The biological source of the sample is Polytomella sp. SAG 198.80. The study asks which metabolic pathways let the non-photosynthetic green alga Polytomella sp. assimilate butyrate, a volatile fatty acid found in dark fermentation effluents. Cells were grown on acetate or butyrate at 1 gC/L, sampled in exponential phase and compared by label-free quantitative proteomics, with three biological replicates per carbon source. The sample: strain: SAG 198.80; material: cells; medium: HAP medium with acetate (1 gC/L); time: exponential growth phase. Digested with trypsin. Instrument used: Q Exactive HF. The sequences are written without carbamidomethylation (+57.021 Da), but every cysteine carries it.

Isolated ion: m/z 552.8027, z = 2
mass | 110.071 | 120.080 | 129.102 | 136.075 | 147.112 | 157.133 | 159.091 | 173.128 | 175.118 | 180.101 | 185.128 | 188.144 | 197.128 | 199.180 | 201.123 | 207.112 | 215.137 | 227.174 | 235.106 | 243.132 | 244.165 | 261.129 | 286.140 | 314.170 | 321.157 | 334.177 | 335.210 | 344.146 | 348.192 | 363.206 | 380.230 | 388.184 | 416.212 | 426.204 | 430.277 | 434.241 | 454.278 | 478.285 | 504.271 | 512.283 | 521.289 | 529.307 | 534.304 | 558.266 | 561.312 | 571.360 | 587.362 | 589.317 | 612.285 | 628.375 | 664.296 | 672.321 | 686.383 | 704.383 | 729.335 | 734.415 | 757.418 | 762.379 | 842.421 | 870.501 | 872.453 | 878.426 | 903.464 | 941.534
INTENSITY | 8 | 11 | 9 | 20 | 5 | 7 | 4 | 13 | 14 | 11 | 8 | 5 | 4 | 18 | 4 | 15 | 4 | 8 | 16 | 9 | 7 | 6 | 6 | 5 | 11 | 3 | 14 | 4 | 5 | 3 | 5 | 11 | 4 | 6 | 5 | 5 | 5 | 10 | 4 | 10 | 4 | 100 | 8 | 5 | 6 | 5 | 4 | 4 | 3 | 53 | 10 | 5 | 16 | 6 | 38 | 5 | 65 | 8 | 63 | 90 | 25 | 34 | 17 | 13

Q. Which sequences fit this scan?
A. YALEVPSIGR, confident

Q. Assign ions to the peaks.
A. 136.075 (imm Y) | 157.133 (internal AL-CO) | 173.128 (internal SI-CO) | 175.118 (y1) | 185.128 (internal AL) | 197.128 (internal VP) | 201.123 (internal SI) | 207.112 (a2) | 215.137 (internal LE-CO) | 235.106 (b2) | 243.132 (internal LE) | 314.170 (internal ALE) | 348.192 (b3) | 512.283 (y5-NH3) | 529.307 (y5) | 628.375 (y6) | 757.418 (y7) | 870.501 (y8) | 941.534 (y9)

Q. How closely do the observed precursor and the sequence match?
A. That is an error of -6.0 ppm, since the calculated m/z is 552.8060.

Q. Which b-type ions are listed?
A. b2 and b3.

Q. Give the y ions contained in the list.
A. y1, y5, y6, y7, y8 and y9.

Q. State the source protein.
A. tRNA (guanine(26)-N(2))-dimethyltransferase (PPAR00522_LOCUS9927, A0A7S0UWQ1, Polytomella parva), residues 132 to 141.